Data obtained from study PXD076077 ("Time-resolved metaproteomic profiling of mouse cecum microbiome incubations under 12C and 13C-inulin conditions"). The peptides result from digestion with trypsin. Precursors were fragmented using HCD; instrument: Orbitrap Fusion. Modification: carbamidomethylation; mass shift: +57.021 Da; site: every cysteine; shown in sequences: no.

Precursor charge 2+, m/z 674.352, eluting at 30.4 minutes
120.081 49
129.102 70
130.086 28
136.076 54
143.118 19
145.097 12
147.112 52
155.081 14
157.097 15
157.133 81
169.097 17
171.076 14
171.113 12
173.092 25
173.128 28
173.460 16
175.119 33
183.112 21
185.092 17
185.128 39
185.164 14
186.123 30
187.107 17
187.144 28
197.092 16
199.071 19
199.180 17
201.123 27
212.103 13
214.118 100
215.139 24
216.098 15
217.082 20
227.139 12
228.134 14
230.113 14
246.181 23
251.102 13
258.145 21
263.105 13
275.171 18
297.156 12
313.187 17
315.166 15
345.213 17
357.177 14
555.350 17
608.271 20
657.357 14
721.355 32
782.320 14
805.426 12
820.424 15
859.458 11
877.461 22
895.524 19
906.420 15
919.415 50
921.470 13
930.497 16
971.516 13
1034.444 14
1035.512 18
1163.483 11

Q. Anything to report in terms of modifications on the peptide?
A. Yes. Present: oxidation on M9.

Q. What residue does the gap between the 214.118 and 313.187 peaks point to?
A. Taking the difference yields 99.069, in agreement with valine (V), residue mass 99.068.

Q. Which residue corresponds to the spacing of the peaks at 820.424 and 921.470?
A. Taking the difference yields 101.046, in agreement with threonine (T), residue mass 101.048.

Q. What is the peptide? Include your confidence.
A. VNVNTVLAM(ox)DQK - confident

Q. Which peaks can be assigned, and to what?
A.
y1-H2O 129.102
y1-NH3 130.086
y1 147.112
a2 186.123
b2-NH3 197.092
b2 214.118
y2-NH3 258.145
y2 275.171
internal VNT-H2O 297.156
b3 313.187
internal VNT 315.166
y5 608.271
y6-CH4SO 657.357
y6 721.355
y7 820.424
y8 921.470
y9-CH4SO 971.516
y9 1035.512

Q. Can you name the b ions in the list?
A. b2 and b3.

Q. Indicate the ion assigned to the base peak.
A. The peak at m/z 214.118 is assigned to b2, which represents the first 2 residues (VN), charge 1+.

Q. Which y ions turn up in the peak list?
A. y1, y2, y5, y6, y7, y8 and y9.